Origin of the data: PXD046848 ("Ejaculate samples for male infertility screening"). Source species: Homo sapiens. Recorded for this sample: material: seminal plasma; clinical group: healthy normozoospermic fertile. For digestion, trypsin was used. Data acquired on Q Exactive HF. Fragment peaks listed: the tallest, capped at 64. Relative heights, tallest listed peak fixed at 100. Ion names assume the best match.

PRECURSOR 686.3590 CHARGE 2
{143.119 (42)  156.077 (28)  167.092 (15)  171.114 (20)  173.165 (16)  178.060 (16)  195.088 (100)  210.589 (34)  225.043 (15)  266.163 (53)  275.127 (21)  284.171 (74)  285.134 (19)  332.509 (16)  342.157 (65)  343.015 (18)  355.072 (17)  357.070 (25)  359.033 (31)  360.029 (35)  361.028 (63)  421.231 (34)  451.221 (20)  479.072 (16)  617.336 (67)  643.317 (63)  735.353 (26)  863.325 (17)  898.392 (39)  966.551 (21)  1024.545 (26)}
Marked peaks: 284.171 (y2+ +HK) | 421.231 (y3+ +H) | 195.088 (b2+ +GH) | 342.157 (b3+ +F) | 266.163 (y2-H2O+) | 1024.545 (b9-CH4SO+) | 167.092 (a2+)
Call: GHFHM(ox)IVIHHK (probable)
Elemental formula: C63H94N20O13S; Error: +0.3 ppm; Share of listed intensity explained: 35%; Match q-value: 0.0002; Source protein: Semenogelin-2 (SEMG2, Q02383); Protein positions: 121-131; Taxon: Homo sapiens; Stretches of unproven order: G1-H2, H4-I8, H10-K11